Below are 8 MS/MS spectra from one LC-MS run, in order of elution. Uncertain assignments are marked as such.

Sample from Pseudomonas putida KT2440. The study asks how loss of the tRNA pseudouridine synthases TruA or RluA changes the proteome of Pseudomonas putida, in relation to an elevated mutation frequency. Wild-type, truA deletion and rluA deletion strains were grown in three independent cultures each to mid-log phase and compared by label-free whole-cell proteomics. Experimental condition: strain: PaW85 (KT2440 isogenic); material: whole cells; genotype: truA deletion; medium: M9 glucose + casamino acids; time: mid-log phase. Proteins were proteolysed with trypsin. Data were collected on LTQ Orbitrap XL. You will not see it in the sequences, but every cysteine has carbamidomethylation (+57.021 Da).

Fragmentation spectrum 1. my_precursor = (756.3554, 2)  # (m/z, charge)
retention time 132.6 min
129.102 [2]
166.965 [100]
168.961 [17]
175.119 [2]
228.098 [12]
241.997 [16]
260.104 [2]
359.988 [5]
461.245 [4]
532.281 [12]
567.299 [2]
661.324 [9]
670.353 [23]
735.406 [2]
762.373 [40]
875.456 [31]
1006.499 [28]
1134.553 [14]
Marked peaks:
| m/z | ion |
|---|---|
| 175.119 | y1 |
| 228.098 | b3-H2O |
| 260.104 | internal MQ |
| 461.245 | y4 |
| 532.281 | y5 |
| 661.324 | y6 |
| 762.373 | y7 |
| 875.456 | y8 |
| 1006.499 | y9 |
| 1134.553 | y10 |
Best match: ASSMQMLTEAAQSR at M+1
Match confidence: 95%

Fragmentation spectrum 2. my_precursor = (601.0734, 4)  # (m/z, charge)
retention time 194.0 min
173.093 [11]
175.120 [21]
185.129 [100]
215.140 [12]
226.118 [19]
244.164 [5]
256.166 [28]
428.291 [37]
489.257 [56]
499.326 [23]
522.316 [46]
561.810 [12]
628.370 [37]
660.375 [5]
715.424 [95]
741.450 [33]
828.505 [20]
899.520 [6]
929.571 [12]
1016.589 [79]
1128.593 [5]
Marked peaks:
| m/z | ion |
|---|---|
| 185.129 | b2 |
| 256.166 | b3 |
| 428.291 | y4 |
| 499.326 | y5 |
| 628.370 | y6 |
| 741.450 | y7 |
| 899.520 | y9 |
| 1128.593 | b12 |
Best match: LAALAEKAGMDGLVCSALEAPALK at M+2
Match confidence: 90%

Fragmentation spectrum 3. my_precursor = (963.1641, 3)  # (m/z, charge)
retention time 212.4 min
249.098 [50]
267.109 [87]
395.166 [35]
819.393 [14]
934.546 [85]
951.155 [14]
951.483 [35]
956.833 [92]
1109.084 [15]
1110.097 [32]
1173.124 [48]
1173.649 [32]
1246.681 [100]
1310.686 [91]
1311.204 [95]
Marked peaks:
| m/z | ion |
|---|---|
| 249.098 | b2-H2O |
| 267.109 | b2 |
| 395.166 | b3 |
| 956.833 | prec-H2O^3 |
| 1109.084 | y19^2 |
| 1173.124 | y20^2 |
| 1246.681 | y21^2 |
| 1310.686 | y22^2 |
Best match: EHQFQNFLTDINRQQEVVLSATLR at M+1
Match confidence: 60%

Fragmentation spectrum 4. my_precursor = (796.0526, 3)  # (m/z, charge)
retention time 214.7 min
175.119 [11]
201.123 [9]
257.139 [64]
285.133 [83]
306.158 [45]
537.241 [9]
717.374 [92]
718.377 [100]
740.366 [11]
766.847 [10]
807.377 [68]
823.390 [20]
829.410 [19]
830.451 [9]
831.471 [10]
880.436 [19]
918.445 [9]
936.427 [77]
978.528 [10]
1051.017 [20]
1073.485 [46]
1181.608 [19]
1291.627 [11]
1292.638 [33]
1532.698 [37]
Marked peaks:
| m/z | ion |
|---|---|
| 175.119 | y1 |
| 257.139 | a2 |
| 285.133 | b2 |
| 306.158 | y2 |
| 537.241 | y9^2 |
| 740.366 | b6 |
| 766.847 | y14^2 |
| 807.377 | y7 |
| 823.390 | y15^2 |
| 936.427 | y8 |
| 1051.017 | y19^2 |
| 1073.485 | y9 |
| 1532.698 | y14 |
Best match: HFDVQLIGGMTLHEGMIAEMR at M+1
Match confidence: 90%

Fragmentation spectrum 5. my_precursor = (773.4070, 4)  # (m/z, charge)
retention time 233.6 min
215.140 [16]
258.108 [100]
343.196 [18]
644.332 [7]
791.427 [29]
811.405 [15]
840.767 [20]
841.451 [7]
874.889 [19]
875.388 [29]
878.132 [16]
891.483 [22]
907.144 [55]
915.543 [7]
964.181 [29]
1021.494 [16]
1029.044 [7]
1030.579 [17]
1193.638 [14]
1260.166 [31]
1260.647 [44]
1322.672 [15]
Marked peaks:
| m/z | ion |
|---|---|
| 215.140 | internal TL |
| 258.108 | b3 |
| 343.196 | internal DKV |
| 878.132 | y24^3 |
| 907.144 | y25^3 |
| 915.543 | y9 |
| 1030.579 | y10 |
| 1193.638 | y11 |
| 1260.166 | y23^2 |
| 1322.672 | y12 |
Best match: AEGLSISFEAHLLGDKVEYDEAAGTLIIK at M+1
Match confidence: 90%

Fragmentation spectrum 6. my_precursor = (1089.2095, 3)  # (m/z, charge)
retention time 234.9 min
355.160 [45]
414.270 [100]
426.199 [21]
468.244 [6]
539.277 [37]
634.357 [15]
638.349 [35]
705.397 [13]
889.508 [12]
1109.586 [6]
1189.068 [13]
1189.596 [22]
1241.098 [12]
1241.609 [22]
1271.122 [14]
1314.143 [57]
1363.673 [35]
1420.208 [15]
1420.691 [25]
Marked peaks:
| m/z | ion |
|---|---|
| 355.160 | internal PEQ |
| 414.270 | y4 |
| 426.199 | b4 |
| 468.244 | internal PEQL |
| 539.277 | b5 |
| 634.357 | y6 |
| 638.349 | b6 |
| 705.397 | y7 |
| 889.508 | y9 |
| 1314.143 | y25^2 |
| 1363.673 | y26^2 |
| 1420.208 | y27^2 |
Best match: APEQLVSYCGSGVTACHNLFALALAGYPLGK at M+1
Match confidence: 60%

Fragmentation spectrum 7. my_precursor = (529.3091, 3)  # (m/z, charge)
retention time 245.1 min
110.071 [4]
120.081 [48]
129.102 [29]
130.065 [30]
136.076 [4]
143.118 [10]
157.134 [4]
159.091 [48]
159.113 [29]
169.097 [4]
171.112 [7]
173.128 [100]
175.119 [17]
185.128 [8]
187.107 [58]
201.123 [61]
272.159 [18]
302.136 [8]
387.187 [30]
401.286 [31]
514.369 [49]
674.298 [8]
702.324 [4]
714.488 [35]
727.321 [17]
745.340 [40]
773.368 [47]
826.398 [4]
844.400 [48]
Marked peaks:
| m/z | ion |
|---|---|
| 143.118 | internal AV-CO |
| 157.134 | internal LA-CO |
| 159.091 | immonium W |
| 171.112 | internal AV |
| 173.128 | a2 |
| 175.119 | y1 |
| 185.128 | internal LA |
| 201.123 | b2 |
| 272.159 | b3 |
| 401.286 | y3 |
| 514.369 | y4 |
| 714.488 | y6 |
Best match: SLAVAGDAWSILILR at M+1
Match confidence: 90%

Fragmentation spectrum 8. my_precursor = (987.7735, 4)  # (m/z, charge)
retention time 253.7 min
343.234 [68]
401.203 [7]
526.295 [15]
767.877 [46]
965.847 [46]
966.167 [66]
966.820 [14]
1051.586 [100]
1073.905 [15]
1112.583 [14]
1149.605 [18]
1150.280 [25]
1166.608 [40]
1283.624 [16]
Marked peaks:
| m/z | ion |
|---|---|
| 401.203 | b4 |
| 526.295 | y10^2 |
| 1051.586 | y10 |
| 1112.583 | y31^3 |
| 1149.605 | y11-NH3 |
| 1150.280 | y32^3 |
| 1166.608 | y11 |
Best match: SLEAVLDGFKGERFEAPGLSIDLSHIDPPALQALADR
Match confidence: 40%
Lower-ranked matches: SLEAVLDGFKGERFEAPGLAIDLTHIDPPALQALADR at M+2 (20%)
The fragments do not clearly separate these candidates.